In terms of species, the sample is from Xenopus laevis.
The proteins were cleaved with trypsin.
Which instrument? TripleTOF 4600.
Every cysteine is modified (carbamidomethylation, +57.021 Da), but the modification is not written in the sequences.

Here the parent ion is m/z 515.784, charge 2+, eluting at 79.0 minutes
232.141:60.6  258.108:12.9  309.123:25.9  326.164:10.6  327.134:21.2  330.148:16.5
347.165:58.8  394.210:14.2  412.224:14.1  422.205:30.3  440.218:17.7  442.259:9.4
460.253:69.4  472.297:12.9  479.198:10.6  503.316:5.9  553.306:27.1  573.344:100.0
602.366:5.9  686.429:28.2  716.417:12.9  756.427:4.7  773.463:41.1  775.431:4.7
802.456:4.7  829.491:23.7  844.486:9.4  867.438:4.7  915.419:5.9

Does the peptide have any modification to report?
No modification to report.

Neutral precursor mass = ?
The neutral mass is 1029.553 Da, from (m/z − 1.00728) × 2.

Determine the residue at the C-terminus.
Arginine, R.

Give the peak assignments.
y2 +GR: 232.141
y3 +D: 347.165
y4 +L: 460.253
y5 +L: 573.344
y6 +L: 686.429
y7 +S: 773.463
y8 +A: 844.486
b3 +EGA: 258.108
y7-NH3: 756.427
y9-H2O^2: 442.259
b4-H2O: 327.134
b5-H2O: 440.218
b6-H2O: 553.306

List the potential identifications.
EGASLLLDGR, very strong, 99%

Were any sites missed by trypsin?
Zero missed sites.

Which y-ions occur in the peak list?
y2, y3, y4, y5, y6, y7 and y8.